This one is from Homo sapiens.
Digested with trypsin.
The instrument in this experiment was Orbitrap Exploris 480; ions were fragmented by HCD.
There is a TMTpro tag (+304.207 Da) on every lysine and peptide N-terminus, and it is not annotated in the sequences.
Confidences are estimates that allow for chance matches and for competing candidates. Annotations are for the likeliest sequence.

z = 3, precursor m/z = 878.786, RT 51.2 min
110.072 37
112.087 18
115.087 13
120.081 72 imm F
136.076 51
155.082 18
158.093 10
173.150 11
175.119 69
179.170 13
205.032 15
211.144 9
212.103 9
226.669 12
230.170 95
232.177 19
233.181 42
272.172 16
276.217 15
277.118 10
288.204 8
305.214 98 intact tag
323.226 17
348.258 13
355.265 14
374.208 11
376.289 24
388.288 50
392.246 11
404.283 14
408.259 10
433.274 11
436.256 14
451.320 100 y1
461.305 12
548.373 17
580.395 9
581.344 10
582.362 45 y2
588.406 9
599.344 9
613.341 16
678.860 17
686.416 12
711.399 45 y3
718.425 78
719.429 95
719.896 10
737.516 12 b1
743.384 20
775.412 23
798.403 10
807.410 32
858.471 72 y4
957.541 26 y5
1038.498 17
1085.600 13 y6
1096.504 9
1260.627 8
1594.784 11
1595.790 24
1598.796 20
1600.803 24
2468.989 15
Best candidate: KMEM[+15.9949]EM[+15.9949]EQVFEMK - weak, 45%; alternatively KM[+15.9949]EM[+15.9949]EMEQVFEMK - very weak, 25%; alternatively KM[+15.9949]EMEM[+15.9949]EQVFEMK - very weak, 25%
Positional isomers that this scan does not fully resolve.
Measured neutral mass: 2633.336 Da